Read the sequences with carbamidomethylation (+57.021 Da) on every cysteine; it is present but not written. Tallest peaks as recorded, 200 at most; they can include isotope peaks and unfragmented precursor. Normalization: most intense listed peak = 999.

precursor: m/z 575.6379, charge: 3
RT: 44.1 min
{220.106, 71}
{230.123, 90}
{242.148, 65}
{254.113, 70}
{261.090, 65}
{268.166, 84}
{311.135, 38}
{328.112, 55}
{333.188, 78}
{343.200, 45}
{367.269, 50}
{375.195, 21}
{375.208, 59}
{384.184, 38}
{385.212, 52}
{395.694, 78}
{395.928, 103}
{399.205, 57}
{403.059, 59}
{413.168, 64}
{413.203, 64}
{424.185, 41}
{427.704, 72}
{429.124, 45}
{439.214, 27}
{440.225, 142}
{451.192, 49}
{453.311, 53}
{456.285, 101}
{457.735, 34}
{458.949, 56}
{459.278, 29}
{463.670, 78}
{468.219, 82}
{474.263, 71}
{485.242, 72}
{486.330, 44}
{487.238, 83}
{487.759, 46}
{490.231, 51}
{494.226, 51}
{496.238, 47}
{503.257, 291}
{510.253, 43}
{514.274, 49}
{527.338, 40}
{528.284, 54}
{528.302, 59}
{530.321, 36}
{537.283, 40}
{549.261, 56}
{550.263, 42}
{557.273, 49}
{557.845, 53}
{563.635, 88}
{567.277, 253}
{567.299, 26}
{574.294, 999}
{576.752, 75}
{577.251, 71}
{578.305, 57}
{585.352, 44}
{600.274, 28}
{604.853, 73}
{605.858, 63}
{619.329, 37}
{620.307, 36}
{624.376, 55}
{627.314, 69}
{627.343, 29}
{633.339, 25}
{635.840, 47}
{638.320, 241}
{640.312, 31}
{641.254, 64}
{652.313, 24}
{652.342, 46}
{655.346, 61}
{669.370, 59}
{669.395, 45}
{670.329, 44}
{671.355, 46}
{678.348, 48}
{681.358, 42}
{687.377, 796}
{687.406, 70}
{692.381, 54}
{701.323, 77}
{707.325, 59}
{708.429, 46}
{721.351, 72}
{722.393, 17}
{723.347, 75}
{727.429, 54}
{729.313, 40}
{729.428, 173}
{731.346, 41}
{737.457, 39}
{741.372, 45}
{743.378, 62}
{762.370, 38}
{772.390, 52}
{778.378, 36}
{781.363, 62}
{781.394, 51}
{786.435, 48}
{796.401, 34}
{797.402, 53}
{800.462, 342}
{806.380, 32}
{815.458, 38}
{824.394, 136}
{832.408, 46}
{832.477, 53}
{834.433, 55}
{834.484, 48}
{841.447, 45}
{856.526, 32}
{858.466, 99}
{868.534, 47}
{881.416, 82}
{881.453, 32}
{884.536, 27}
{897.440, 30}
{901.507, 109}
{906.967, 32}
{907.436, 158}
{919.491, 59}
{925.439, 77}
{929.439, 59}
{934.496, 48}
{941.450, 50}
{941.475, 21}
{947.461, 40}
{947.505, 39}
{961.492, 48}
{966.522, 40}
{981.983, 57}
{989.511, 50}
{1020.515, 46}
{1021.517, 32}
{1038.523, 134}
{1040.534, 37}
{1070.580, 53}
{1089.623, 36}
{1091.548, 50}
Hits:
* GPTDPVAWTLLAQAER (0.90)
Elemental formula: C77H121N21O24 | Calculated mass: 1723.8893 Da | Precursor error: +1.5 ppm | Share of listed intensity explained: 31% | Backbone bonds with an ion: 8 of 15 | From protein: Glutathione hydrolase proenzyme (CCNA_00565, A0A0H3C5S0) | Taxon: Caulobacter vibrioides | Precursor neutral mass: 1723.892 Da | Residues the ladder does not order: P2-V6, L11-A12, A14-R16
Peak assignments: 375.195 (y3 +AER); 503.257 (y4 +Q); 687.377 (y6 +LA); 800.462 (y7 +L); 901.507 (y8 +T); 834.433 (y15++); 567.277 (b6); 638.320 (b7 +A); 824.394 (b8 +W); 925.439 (b9 +T); 1038.523 (b10 +L); 485.242 (y4-H2O); 557.273 (y5-NH3); 669.370 (y6-H2O); 549.261 (b6-H2O); 620.307 (b7-H2O); 806.380 (b8-H2O); 907.436 (b9-H2O); 1020.515 (b10-H2O); 796.401 (a8); 897.440 (a9); 268.166 (PVA internal); 413.203 (TDPV internal); 510.253 (PTDPV internal); 550.263 (b6-H2O isotope); 1021.517 (b10-H2O isotope)

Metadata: The sample was taken from Caulobacter vibrioides NA1000. Experimental condition: strain: NA1000; material: whole cells. Enzyme: trypsin. Analysis was carried out on timsTOF Pro.